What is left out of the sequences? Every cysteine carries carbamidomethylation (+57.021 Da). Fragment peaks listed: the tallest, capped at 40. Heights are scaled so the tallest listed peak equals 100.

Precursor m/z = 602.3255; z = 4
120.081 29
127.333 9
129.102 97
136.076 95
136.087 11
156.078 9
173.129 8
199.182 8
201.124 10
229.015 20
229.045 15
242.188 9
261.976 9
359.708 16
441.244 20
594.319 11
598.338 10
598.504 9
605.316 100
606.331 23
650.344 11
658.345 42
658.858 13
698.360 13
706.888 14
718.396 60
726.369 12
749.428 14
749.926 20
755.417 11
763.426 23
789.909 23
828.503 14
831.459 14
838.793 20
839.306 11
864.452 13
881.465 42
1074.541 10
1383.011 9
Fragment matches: 605.316 (y5+); 718.396 (y6+); 359.708 (y6++); 881.465 (y7+); 441.244 (y7++); 789.909 (y13++); 242.188 (b2+); 828.503 (b7+); 658.345 (b11++); 706.888 (b12++); 763.426 (b13++); 129.102 (y1-H2O+); 864.452 (y7-NH3+); 1074.541 (y18-NH3++); 698.360 (b12-NH3++); 173.129 (TV-CO internal); 201.124 (TV internal); 136.076 (imm(Y))
Best match: KLTVSWLKDDEPLYIGNRMK
How sure: 90%
Calculated monoisotopic mass: 2405.2777 Da
Matched intensity: 67%
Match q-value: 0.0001
Source protein: Neurofascin (NFASC, O94856)
Location: 552-571
Taxon: Homo sapiens
Order taken from the database: K1-L2, T3-L7, K8-E11, G16-K20

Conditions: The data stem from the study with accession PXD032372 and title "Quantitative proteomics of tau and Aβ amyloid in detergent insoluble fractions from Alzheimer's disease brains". Species sampled: Homo sapiens. Sample conditions: material: frontal cortex; clinical group: Alzheimer's disease. Proteolytic enzyme: Lys-N. The measurements used Orbitrap Eclipse as the mass spectrometer and HCD for fragmentation.